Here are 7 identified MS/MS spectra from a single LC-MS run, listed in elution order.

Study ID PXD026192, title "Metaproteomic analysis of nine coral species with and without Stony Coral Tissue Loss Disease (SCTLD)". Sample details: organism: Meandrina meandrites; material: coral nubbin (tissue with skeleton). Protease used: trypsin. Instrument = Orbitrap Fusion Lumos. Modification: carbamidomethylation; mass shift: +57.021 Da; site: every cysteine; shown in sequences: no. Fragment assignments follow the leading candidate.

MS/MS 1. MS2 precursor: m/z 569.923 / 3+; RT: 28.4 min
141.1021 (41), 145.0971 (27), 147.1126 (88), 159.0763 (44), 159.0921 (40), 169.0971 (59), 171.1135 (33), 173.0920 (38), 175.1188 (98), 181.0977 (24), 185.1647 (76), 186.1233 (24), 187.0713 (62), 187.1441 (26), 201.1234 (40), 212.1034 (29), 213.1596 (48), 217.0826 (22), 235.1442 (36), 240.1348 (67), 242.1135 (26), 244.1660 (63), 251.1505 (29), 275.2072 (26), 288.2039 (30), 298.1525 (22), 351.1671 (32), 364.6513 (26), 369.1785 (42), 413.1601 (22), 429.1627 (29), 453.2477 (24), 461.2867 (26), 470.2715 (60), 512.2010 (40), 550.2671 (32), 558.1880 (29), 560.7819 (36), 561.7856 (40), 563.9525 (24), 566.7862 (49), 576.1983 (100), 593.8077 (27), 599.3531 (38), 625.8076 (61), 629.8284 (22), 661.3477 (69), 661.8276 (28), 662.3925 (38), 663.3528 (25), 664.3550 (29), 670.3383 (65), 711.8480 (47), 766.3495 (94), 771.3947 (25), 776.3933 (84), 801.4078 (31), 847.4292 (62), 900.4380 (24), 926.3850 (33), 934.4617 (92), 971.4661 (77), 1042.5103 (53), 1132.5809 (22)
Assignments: 147.1126 (y1 +K); 275.2072 (y2 +K); 461.2867 (y3 +W); 776.3933 (y6 +DAE); 934.4617 (y8 +AS); 566.7862 (y10^2+ +PT); 576.1983 (b5); 181.0977 (b2-CH4SO); 512.2010 (b5-CH4SO); 558.1880 (b5-H2O); 429.1627 (PDTD internal); 159.0921 (immonium W)
Suggested sequence: M[Oxidation]PDTDPTASDAEWKK - 0.90
Share of listed intensity explained: 23%
Bonds covered: 6 of 14
Stretches of unproven order: M1-D5, P6-T7, A8-S9, D10-E12

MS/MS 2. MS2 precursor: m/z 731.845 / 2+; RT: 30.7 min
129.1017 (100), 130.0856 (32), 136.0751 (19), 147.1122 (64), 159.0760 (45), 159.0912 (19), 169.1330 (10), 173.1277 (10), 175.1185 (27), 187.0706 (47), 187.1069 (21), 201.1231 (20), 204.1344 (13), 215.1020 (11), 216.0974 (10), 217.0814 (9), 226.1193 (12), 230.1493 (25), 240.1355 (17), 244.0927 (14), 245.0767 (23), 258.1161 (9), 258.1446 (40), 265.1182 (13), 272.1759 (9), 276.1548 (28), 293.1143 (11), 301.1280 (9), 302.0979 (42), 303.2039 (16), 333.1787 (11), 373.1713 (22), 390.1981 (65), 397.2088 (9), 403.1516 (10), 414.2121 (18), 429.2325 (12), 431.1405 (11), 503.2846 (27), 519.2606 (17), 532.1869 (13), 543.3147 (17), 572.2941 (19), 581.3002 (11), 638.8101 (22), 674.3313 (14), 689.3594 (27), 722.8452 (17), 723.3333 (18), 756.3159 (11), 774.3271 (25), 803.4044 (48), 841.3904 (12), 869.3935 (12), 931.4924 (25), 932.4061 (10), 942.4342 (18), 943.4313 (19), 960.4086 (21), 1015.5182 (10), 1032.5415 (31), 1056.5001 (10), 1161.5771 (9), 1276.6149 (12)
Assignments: 147.1122 (y1 +K); 276.1548 (y2 +E); 390.1981 (y3 +N); 503.2846 (y4 +I); 689.3594 (y5 +W); 803.4044 (y6 +N); 931.4924 (y7 +K); 1032.5415 (y8 +T); 1161.5771 (y9 +E); 581.3002 (y9^2+); 1276.6149 (y10 +D); 638.8101 (y10^2+); 674.3313 (y11^2+ +A); 187.0706 (b2 +DA); 302.0979 (b3 +D); 431.1405 (b4 +E); 532.1869 (b5 +T); 774.3271 (b7 +KN); 960.4086 (b8 +W); 129.1017 (y1-H2O); 130.0856 (y1-NH3); 258.1446 (y2-H2O); 373.1713 (y3-NH3); 1015.5182 (y8-NH3); 572.2941 (y9-H2O^2+); 756.3159 (b7-H2O); 159.0760 (a2); 932.4061 (a8); 722.8452 (prec-H2O^2+); 723.3333 (prec-NH3^2+); 216.0974 (NE-CO internal); 217.0814 (DE-CO internal); 230.1493 (TK internal); 244.0927 (NE internal); 245.0767 (DE internal); 301.1280 (NW internal); 414.2121 (NWI internal); 159.0912 (immonium W)
Suggested sequence: DADETKNWINEK - 0.99
Share of listed intensity explained: 73%
Bonds covered: 11 of 11
Stretches of unproven order: none

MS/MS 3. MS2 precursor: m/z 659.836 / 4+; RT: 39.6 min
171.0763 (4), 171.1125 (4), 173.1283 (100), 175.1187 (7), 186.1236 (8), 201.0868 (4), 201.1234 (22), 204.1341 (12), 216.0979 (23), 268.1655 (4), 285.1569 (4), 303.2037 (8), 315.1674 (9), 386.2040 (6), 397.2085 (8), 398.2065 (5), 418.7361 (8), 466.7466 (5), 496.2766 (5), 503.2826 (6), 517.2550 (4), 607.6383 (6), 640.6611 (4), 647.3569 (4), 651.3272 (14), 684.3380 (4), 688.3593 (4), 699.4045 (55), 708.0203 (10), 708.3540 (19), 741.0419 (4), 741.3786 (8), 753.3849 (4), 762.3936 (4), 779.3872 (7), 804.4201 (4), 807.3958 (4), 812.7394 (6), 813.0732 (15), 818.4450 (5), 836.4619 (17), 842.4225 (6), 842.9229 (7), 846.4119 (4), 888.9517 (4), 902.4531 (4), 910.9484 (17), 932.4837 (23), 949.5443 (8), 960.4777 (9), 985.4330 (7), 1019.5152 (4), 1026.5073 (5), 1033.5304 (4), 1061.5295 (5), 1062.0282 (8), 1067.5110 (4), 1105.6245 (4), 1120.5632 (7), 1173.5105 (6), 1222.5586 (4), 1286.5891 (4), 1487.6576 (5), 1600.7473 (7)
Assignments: 204.1341 (y2 +GK); 303.2037 (y3 +V); 503.2826 (y5 +AE); 699.4045 (y7 +PV); 836.4619 (y8 +H); 418.7361 (y8^2+); 949.5443 (y9 +I); 1105.6245 (y11 +GV); 647.3569 (y13^2+ +ST); 842.4225 (y16^2+ +CET); 910.9484 (y17^2+ +H); 607.6383 (y17^3+); 960.4777 (y18^2+ +V); 640.6611 (y18^3+); 684.3380 (y19^3+ +M); 1061.5295 (y20^2+ +A); 708.0203 (y20^3+); 741.0419 (y21^3+ +V); 812.7394 (y23^3+ +TN); 201.1234 (b2 +SI); 1067.5110 (b20^2+); 186.1236 (y2-H2O); 818.4450 (y8-H2O); 398.2065 (b4-H2O); 173.1283 (a2); 171.1125 (VA internal); 201.0868 (AE internal); 216.0979 (TN internal); 268.1655 (PVA internal); 285.1569 (NVA internal); 315.1674 (TNV internal); 386.2040 (TNVA internal); 397.2085 (PVAE internal); 496.2766 (PVAEV internal); 708.3540 (y20^3+ iso1); 741.3786 (y21^3+ iso1); 813.0732 (y23^3+ iso1); 842.9229 (y16^2+ iso1); 1062.0282 (y20^2+ iso1)
Suggested sequence: SITNVAMVHCETSTGVIHPVAEVGK - 0.99
Share of listed intensity explained: 76%
Bonds covered: 15 of 24
Stretches of unproven order: S1-I2, T3-N4, C10-T12, S13-T14, G15-V16, P19-V20, A21-E22, G24-K25

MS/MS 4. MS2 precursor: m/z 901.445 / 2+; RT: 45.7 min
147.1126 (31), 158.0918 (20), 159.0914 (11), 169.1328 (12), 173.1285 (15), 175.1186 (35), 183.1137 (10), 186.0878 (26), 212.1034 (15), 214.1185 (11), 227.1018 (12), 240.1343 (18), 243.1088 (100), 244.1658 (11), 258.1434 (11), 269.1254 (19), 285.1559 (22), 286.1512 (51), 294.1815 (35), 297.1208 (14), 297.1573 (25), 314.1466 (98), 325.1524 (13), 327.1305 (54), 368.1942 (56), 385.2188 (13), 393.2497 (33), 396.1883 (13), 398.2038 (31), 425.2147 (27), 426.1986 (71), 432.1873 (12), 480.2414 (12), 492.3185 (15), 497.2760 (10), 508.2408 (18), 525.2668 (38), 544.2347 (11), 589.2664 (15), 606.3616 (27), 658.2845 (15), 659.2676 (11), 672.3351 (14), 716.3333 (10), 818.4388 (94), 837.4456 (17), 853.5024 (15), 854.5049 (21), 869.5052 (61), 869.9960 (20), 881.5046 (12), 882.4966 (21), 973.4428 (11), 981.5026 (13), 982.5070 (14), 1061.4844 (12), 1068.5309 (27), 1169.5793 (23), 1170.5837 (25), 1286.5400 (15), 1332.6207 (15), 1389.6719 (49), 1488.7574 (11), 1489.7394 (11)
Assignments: 147.1126 (y1 +K); 294.1815 (y2 +F); 393.2497 (y3 +V); 492.3185 (y4 +V); 606.3616 (y5 +N); 818.4388 (y7 +PD); 981.5026 (y8 +Y); 1068.5309 (y9 +S); 1169.5793 (y10 +T); 1389.6719 (y12 +GY); 243.1088 (b3 +GAN); 314.1466 (b4 +A); 297.1208 (b4-NH3); 396.1883 (b5-NH3); 716.3333 (b8-H2O); 286.1512 (a4); 285.1559 (NAV internal); 327.1305 (PDN internal); 426.1986 (PDNV internal); 525.2668 (PDNVV internal); 672.3351 (PDNVVF internal); 982.5070 (y8 iso1); 1170.5837 (y10 iso1)
Suggested sequence: GANAVGYTSYPDNVVFK - 0.99
Share of listed intensity explained: 54%
Bonds covered: 12 of 16
Stretches of unproven order: G1-N3, G6-Y7, P11-D12

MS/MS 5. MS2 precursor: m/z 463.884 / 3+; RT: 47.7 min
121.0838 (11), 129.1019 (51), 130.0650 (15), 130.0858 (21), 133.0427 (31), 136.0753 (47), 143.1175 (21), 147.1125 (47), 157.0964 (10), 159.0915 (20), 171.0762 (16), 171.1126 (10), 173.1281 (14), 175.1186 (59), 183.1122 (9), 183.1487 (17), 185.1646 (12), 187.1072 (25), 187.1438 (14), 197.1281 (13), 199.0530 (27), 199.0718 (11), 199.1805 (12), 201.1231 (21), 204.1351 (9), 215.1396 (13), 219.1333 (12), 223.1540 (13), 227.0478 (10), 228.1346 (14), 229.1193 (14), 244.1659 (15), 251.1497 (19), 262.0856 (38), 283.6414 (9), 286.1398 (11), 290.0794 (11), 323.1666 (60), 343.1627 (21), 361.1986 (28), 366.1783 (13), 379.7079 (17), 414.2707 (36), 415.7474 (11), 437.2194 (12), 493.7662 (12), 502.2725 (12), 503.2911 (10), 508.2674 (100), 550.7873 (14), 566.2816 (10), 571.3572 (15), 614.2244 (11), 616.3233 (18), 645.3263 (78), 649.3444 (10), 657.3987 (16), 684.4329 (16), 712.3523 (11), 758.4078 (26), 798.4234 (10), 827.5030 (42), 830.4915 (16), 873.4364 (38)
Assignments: 175.1186 (y1 +R); 361.1986 (y2 +W); 508.2674 (y3 +F); 645.3263 (y4 +H); 323.1666 (y4^2+); 758.4078 (y5 +L); 379.7079 (y5^2+); 873.4364 (y6 +D); 437.2194 (y6^2+); 493.7662 (y7^2+ +L); 550.7873 (y9^2+ +GG); 290.0794 (b2 +CE); 614.2244 (b6-H2O); 133.0427 (a1); 262.0856 (a2); 143.1175 (GL-CO internal); 171.1126 (GL internal); 201.1231 (LD-CO internal); 223.1540 (LH-CO internal); 228.1346 (GGL internal); 229.1193 (LD internal); 251.1497 (LH internal); 286.1398 (GLD internal); 343.1627 (GGLD internal); 366.1783 (DLH internal); 159.0915 (immonium W)
Suggested sequence: CEGGLDLHFWR - 0.99
Share of listed intensity explained: 51%
Bonds covered: 8 of 10
Stretches of unproven order: C1-E2

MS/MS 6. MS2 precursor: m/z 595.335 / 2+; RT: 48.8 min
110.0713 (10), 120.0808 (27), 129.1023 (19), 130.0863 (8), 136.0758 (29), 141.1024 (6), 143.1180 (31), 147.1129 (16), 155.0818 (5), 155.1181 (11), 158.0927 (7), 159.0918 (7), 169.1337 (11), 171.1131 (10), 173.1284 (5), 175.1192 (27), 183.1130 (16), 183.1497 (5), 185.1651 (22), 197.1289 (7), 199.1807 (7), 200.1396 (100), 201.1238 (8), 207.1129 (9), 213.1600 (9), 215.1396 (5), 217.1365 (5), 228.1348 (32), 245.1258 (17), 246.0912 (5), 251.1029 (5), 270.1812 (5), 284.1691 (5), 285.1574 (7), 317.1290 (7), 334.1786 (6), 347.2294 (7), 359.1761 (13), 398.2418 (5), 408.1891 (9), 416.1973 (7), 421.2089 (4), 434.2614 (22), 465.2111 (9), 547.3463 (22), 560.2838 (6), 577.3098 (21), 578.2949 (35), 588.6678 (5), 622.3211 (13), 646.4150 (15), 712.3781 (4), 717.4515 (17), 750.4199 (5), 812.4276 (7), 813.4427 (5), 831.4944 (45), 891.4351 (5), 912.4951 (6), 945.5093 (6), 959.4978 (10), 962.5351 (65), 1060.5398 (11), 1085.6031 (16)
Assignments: 147.1129 (y1 +K); 347.2294 (y3 +TV); 434.2614 (y4 +S); 547.3463 (y5 +I); 646.4150 (y6 +V); 717.4515 (y7 +A); 831.4944 (y8 +N); 962.5351 (y9 +M); 228.1348 (b2 +NL); 359.1761 (b3 +M); 129.1023 (y1-H2O); 130.0863 (y1-NH3); 945.5093 (y9-NH3); 200.1396 (a2); 143.1180 (AV-CO internal); 171.1131 (AV internal); 173.1284 (IS-CO internal); 183.1130 (IS-H2O internal); 185.1651 (VI-CO internal); 201.1238 (IS internal); 213.1600 (VI internal); 246.0912 (MN internal); 285.1574 (NAV internal); 317.1290 (MNA internal); 398.2418 (NAVI internal); 416.1973 (MNAV internal)
Suggested sequence: NLMNAVISTVK - 0.99
Share of listed intensity explained: 57%
Bonds covered: 8 of 10
Stretches of unproven order: N1-L2, T9-V10

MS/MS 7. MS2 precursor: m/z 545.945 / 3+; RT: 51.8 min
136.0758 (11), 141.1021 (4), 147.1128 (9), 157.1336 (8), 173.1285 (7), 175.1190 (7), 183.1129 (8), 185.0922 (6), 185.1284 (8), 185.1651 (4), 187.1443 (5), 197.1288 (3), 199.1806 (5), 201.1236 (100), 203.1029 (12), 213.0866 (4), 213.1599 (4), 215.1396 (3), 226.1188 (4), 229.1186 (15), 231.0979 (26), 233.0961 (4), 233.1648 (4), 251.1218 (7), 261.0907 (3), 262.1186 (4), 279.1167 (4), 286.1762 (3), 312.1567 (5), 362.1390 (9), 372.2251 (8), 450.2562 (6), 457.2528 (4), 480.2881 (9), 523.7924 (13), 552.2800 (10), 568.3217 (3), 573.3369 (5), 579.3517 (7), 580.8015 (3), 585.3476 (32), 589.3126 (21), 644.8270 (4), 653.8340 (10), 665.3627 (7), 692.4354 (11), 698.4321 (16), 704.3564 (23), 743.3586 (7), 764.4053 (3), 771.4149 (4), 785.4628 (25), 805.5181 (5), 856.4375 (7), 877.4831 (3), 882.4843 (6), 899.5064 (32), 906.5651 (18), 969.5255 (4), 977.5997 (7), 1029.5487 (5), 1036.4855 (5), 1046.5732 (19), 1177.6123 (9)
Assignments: 147.1128 (y1 +K); 372.2251 (y3 +PQ); 585.3476 (y5 +GR); 698.4321 (y6 +L); 785.4628 (y7 +S); 899.5064 (y8 +N); 450.2562 (y8^2+); 1046.5732 (y9 +F); 523.7924 (y9^2+); 1177.6123 (y10 +M); 589.3126 (y10^2+); 653.8340 (y11^2+ +E); 704.3564 (y12^2+ +T); 229.1186 (b2 +DL); 568.3217 (y5-NH3); 882.4843 (y8-NH3); 1029.5487 (y9-NH3); 580.8015 (y10-NH3^2+); 644.8270 (y11-H2O^2+); 312.1567 (b3-H2O); 201.1236 (a2); 187.1443 (LT-CO internal); 197.1288 (LT-H2O internal); 203.1029 (TE-CO internal); 213.0866 (TE-H2O internal); 215.1396 (LT internal); 226.1188 (PQ internal); 231.0979 (TE internal); 233.0961 (EM-CO internal); 251.1218 (MF-CO internal); 261.0907 (EM internal); 262.1186 (FN internal); 279.1167 (MF internal); 362.1390 (TEM internal)
Suggested sequence: DLTEMFNSLGRPQK - 0.99
Share of listed intensity explained: 70%
Bonds covered: 10 of 13
Stretches of unproven order: D1-L2, G10-R11, P12-Q13